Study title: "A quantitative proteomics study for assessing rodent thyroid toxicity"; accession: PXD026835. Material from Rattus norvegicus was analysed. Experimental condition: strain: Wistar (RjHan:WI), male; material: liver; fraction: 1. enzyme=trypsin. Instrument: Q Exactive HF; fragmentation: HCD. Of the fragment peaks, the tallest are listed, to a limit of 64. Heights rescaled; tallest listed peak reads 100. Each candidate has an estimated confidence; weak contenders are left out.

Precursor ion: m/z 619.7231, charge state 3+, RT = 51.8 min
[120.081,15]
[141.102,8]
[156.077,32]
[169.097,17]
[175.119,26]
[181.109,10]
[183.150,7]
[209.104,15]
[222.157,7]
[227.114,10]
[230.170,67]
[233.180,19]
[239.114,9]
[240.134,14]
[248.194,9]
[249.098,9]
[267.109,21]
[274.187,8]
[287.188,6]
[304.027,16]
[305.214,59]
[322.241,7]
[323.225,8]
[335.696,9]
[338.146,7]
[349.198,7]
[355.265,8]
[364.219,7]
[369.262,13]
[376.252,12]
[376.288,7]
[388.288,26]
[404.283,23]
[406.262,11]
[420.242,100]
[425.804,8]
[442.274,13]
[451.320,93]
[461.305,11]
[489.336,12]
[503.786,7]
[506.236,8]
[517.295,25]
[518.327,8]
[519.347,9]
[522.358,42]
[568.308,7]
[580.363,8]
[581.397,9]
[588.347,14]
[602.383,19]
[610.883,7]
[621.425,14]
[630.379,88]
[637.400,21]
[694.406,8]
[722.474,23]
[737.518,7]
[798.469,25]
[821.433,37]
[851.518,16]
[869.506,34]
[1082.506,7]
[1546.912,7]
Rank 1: (tmtpro)-K(tmtpro)IQNQWK(tmtpro), 0.90
Mods: a TMTpro tag on the N-terminus, a TMTpro tag on K1 and a TMTpro tag on K7
Precursor mass error: +1.1 ppm
Bond coverage: 4 of 6
Source protein: Hydroxymethylglutaryl-CoA synthase, mitochondrial (Hmgcs2, P22791)
Organism: Rattus norvegicus
Residues the ladder does not order: Q3-Q5
Fragment annotation: 451.32 y1+, 637.40 y2+, 737.52 b1+, 369.26 b1++, 425.80 b2++, 610.88 b5++, 305.21 cleaved tag